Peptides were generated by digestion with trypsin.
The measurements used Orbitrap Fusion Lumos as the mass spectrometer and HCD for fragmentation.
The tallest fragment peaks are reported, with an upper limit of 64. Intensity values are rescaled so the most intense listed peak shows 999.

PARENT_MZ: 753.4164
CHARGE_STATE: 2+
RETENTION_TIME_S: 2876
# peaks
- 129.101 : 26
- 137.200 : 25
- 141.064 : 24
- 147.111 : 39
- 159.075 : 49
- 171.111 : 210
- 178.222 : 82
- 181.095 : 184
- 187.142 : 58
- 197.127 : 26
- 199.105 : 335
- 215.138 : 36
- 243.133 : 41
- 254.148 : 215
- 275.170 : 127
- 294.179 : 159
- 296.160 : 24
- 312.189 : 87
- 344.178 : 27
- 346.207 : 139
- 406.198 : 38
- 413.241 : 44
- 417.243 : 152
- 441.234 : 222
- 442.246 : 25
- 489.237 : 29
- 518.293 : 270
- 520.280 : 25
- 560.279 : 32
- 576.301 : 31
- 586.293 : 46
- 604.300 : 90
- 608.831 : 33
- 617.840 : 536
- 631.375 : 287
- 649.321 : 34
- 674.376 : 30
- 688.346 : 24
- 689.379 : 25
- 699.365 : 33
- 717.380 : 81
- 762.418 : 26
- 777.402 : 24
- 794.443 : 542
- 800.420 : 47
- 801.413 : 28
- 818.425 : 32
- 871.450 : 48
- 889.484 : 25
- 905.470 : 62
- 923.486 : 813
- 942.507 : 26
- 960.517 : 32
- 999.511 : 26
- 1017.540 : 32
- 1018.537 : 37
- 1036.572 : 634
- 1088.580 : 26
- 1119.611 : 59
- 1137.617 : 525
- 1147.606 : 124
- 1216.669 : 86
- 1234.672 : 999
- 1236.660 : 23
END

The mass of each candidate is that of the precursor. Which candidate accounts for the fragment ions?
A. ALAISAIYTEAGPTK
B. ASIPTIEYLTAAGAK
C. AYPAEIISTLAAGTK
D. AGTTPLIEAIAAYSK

ASIPTIEYLTAAGAK, candidate B. Ion matches (b and y): 1 for A, 14 for B, 1 for C and 2 for D.

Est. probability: 99%
Annotated peaks:
mz,ion
129.10,y1-H2O
141.06,b2-H2O
147.11,y1
159.08,b2
171.11,int. PT-CO
181.10,int. PT-H2O
187.14,int. TI-CO
197.13,int. TI-H2O
199.11,int. PT
215.14,int. TI
243.13,int. IE
254.15,b3-H2O
275.17,y3
294.18,int. IPT-H2O
312.19,int. IPT
344.18,int. TIE
346.21,y4
406.20,int. IEY
417.24,y5
441.23,int. PTIE
518.29,y6
604.30,int. PTIEY
608.83,y12-H2O^2+
617.84,y12^2+
631.38,y7
674.38,y13^2+
717.38,int. PTIEYL
777.40,y8-NH3
794.44,y8
905.47,y9-H2O
923.49,y9
1018.54,y10-H2O
1036.57,y10
1119.61,y11-H2O
1137.62,y11
1216.67,y12-H2O
1234.67,y12